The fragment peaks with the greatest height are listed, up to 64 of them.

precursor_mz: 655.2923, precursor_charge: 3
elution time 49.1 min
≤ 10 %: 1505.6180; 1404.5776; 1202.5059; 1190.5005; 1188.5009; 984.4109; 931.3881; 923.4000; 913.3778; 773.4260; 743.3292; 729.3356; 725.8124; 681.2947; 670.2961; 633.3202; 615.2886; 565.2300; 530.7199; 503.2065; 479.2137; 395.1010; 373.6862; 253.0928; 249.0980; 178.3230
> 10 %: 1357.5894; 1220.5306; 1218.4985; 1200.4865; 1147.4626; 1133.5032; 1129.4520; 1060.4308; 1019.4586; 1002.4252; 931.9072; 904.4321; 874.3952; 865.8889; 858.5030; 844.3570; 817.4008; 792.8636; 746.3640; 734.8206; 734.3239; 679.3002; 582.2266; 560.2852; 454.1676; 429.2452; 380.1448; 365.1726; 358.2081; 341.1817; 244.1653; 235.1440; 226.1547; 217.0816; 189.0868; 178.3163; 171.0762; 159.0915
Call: TDYVQHSNDSAWMANPK, probability 99%
Mods: none
Elemental formula: C84H122N24O29S
Matched intensity: 82%
Peak labels: 159.0915 [immonium W], 189.0868 [a2], 217.0816 [b2], 226.1547 [y2-H2O], 244.1653 [y2], 341.1817 [y3-NH3], 358.2081 [y3], 365.1726 [y6-NH3++], 373.6862 [y6++], 380.1448 [b3], 429.2452 [y4], 454.1676 [int HSND], 479.2137 [b4], 503.2065 [int WMAN], 530.7199 [b9++], 560.2852 [y5], 565.2300 [b10-H2O++], 670.2961 [y12-H2O++], 679.3002 [y12++], 729.3356 [y6-NH3], 734.3239 [y13-H2O++], 734.8206 [y13-NH3++], 743.3292 [y13++], 746.3640 [y6], 792.8636 [y14++], 817.4008 [y7], 865.8889 [y15-NH3++], 874.3952 [y15++], 904.4321 [y8], 923.4000 [y16-NH3++], 931.9072 [y16++], 1002.4252 [y9-NH3], 1019.4586 [y9], 1060.4308 [b9], 1129.4520 [b10-H2O], 1133.5032 [y10], 1147.4626 [b10], 1190.5005 [a11], 1200.4865 [b11-H2O], 1218.4985 [b11], 1220.5306 [y11], 1357.5894 [y12], 1404.5776 [b12]

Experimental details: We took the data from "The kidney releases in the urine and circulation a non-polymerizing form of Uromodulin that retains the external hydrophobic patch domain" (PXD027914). Proteins were cut into peptides with trypsin. The method of fragmentation was HCD.